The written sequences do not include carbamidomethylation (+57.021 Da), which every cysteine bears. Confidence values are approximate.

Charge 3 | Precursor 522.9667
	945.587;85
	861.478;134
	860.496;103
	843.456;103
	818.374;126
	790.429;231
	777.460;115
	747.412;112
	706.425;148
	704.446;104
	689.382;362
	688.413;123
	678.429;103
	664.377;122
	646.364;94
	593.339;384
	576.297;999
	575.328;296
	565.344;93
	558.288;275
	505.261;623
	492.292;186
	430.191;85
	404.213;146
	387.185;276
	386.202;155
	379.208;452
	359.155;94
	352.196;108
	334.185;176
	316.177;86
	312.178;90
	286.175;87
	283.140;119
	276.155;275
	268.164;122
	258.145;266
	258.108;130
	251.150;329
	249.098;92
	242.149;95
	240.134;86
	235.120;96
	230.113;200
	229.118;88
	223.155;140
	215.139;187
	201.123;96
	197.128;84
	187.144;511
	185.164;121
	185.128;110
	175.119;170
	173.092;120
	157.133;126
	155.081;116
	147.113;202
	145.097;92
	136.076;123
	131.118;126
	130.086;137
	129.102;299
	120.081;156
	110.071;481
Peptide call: LQHLTIATLATQEK
Confidence: 0.99
Modifications: none | Calculated monoisotopic mass: 1565.8777 Da | Bonds covered: 12 of 13 | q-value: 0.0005 | Precursor neutral mass: 1565.878 Da | Residues the ladder does not order: L1-Q2
Annotation: 110.071 H immonium, 129.102 y1-H2O+, 130.086 y1-NH3+, 145.097 int AT-CO, 147.113 y1+, 155.081 int AT-H2O, 157.133 int IA-CO, 173.092 int AT, 185.128 int IA, 187.144 int LT-CO, 197.128 int LT-H2O, 215.139 int LT, 223.155 int HL-CO, 230.113 int TQ, 242.149 b2+, 251.150 int HL, 258.108 int QE, 258.145 y2-H2O+, 268.164 int TIA-H2O, 276.155 y2+, 286.175 int TIA, 334.185 int HLT-H2O, 352.196 int HLT, 359.155 int TQE, 379.208 b3+, 386.202 y3-H2O+, 387.185 y3-NH3+, 404.213 y3+, 430.191 int ATQE, 492.292 b4+, 505.261 y4+, 558.288 y5-H2O+, 565.344 a5+, 575.328 b5-H2O+, 576.297 y5+, 593.339 b5+, 678.429 a6+, 688.413 b6-H2O+, 689.382 y6+, 706.425 b6+, 777.460 b7+, 790.429 y7+, 843.456 y8-H2O+, 860.496 b8-H2O+

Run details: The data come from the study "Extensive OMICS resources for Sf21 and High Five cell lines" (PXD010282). Species listed for the study: Spodoptera frugiperda and Trichoplusia ni. Conditions of this sample: strain: Sf21; material: cells; extract: tryptic peptides, high pH reversed-phase prefractionated; method: MaxQuant Andromeda peak list, HCD FTMS. enzyme=trypsin. Peaks come from MaxQuant's processed lists, in which most multiply charged fragments are given as 1+.